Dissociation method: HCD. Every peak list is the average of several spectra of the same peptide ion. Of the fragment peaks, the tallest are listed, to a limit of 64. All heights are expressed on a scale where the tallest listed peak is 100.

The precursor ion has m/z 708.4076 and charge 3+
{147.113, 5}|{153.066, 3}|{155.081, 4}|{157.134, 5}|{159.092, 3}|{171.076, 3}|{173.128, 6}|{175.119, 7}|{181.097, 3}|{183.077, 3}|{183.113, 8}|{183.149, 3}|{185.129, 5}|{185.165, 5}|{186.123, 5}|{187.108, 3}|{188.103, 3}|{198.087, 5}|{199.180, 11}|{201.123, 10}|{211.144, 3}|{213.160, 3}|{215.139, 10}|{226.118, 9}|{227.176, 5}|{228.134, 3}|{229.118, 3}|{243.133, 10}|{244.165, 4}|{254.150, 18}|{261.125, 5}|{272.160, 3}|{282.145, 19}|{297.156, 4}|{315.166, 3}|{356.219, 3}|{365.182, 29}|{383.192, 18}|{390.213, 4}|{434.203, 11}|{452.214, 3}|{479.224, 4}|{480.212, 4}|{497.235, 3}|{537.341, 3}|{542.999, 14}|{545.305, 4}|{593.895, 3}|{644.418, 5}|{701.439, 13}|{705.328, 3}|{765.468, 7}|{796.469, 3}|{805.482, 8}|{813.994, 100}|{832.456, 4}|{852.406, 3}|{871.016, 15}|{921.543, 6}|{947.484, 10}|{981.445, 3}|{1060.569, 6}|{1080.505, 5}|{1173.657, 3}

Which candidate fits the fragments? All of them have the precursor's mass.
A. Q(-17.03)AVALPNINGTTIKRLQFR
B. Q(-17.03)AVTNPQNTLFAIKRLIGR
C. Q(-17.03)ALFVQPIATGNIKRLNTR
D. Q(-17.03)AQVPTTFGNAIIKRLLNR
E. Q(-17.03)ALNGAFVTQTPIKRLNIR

Final answer: B, Q(-17.03)AVTNPQNTLFAIKRLIGR.

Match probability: 0.99
Labelled peaks:
| m/z | ion |
|---|---|
| 175.119 | y1 |
| 593.895 | y10++ |
| 644.418 | y11++ |
| 701.439 | y12++ |
| 765.468 | y13++ |
| 813.994 | y14++ |
| 871.016 | y15++ |
| 921.543 | y16++ |
| 183.077 | b2 |
| 282.145 | b3 |
| 383.192 | b4 |
| 497.235 | b5 |
| 805.482 | y14-NH3++ |
| 365.182 | b4-H2O |
| 479.224 | b5-H2O |
| 480.212 | b5-NH3 |
| 705.328 | b7-NH3 |
| 155.081 | a2 |
| 254.150 | a3 |
| 157.134 | int AI-CO |
| 173.128 | int VT-CO |
| 183.113 | int VT-H2O |
| 185.129 | int AI |
| 199.180 | int LI-CO |
| 201.123 | int VT |
| 215.139 | int TL |
| 226.118 | int PQ |
| 227.176 | int LI |
| 272.160 | int AVT |
| 297.156 | int VTN-H2O |
| 315.166 | int VTN |